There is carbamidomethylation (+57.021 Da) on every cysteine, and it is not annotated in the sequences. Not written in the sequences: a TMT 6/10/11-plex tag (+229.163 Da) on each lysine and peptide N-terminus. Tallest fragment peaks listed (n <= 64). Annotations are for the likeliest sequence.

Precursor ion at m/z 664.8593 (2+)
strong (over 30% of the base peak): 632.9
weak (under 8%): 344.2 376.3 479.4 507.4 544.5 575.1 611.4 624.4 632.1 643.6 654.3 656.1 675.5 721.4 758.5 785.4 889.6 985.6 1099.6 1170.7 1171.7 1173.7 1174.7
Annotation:
376.3  y1
544.5  y3
656.1  p-H2O++
785.4  b4
Peptide call: NYM[Oxidation]MPAK 0.90
Modifications: oxidation on M3
Formula: C53[13C]8H99N11[15N]2O15S2
Mass error: +0.5 ppm
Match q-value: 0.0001
Protein: Leucine--tRNA ligase, cytoplasmic (LARS1, Q9P2J5)
Organism: Homo sapiens
Precursor neutral mass: 1327.704 Da
Order not shown by the fragments: N1-M4, P5-A6

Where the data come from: Material from Homo sapiens was analysed. Sample conditions: run type: fraction series; strain: Jurkat; material: cells; health: T-cell acute lymphoblastic leukemia cell line; time: 4 hours; tmt channels: vehicle (DMSO) x3, ALV1 1 µM, ALV2 1 µM; fraction: 10. Proteolysis: trypsin. MS2 spectra: CID, acquired on Orbitrap Fusion Lumos. Fragment m/z values are accurate only to about 0.5.